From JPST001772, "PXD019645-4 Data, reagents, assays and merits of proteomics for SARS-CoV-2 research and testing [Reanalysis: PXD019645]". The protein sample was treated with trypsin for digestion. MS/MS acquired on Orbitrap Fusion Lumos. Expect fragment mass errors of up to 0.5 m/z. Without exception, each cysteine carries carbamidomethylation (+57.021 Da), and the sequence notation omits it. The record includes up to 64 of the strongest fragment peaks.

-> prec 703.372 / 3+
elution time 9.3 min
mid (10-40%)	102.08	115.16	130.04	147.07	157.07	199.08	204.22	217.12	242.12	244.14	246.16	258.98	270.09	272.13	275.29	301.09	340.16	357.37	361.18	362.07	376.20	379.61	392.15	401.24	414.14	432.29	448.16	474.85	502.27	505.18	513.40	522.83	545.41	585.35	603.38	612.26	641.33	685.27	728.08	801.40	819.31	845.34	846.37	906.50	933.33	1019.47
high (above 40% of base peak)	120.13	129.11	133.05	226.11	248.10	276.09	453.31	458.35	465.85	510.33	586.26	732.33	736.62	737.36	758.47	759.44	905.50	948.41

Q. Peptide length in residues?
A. Number of residues: 19.

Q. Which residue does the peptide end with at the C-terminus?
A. Lysine, i.e. K.

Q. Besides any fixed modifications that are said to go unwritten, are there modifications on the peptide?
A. None to report.

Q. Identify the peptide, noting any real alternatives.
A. RFPTTESEAALFGDKPTIK [0.99]

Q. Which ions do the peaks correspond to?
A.
ion	m/z
immonium F	120.13
a1 or y1-H2O	129.11
y1	147.07
y2-H2O	242.12
a2	276.09
y3	361.18
b3	401.24
y8++	453.31
y4	458.35
b8++	474.85
b4	502.27
y10++	545.41
b5-H2O	585.35
y5	586.26
b5	603.38
b6	732.33
y7	758.47
y7 isotope	759.44
b7-H2O	801.40
b7	819.31
y8	905.50
y8 isotope	906.50
b8	948.41
b9	1019.47

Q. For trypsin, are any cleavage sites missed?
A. The sequence shows 1: after R1.

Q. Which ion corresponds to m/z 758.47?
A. Peak at m/z 758.47, assigned y7: the last 7 residues (GDKPTIK), charge 1+.

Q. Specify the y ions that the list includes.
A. y1, y3, y4, y5, y7, y8 and y10.

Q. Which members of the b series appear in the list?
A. b3, b4, b5, b6, b7, b8 and b9.